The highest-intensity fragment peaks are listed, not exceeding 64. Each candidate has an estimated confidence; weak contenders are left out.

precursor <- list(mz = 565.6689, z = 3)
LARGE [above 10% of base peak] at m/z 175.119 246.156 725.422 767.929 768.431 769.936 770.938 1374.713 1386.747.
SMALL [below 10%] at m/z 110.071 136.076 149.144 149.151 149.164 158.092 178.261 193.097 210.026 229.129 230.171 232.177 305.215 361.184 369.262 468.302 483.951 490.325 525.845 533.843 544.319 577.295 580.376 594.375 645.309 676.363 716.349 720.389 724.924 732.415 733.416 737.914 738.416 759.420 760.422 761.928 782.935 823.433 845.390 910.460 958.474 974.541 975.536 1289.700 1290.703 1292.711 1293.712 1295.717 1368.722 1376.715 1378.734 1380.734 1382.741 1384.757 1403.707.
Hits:
* [TMTpro]-K[TMTpro]IEAHFDAR: secure
Modifications: a TMTpro tag on the N-terminus and a TMTpro tag on K1
Formula: C64[13C]14H125N17[15N]4O20
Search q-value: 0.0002
Protein: Titin (Ttn, A2ASS6)
Measured neutral mass: 1693.985 Da
Order not fixed by the main ion series: none
Fragment matches: 246.156 [y2], 725.422 [b7^2], 175.119 [y1], 716.349 [y6], 525.845 [b4^2], 594.375 [b5^2], 490.325 [b3^2], 958.474 [y8], 369.262 [b1^2], 845.390 [y7], 305.215 [tag ion], 110.071 [immonium H], 229.129 [y2-NH3], 645.309 [y5], 158.092 [y1-NH3], 361.184 [y3]

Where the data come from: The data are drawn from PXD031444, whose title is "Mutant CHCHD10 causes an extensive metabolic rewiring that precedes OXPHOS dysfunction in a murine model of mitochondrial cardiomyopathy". This sample is of Mus musculus origin. Experimental condition: material: heart. The digest was prepared with trypsin. Fragmentation by HCD; spectra measured on Orbitrap Fusion Lumos.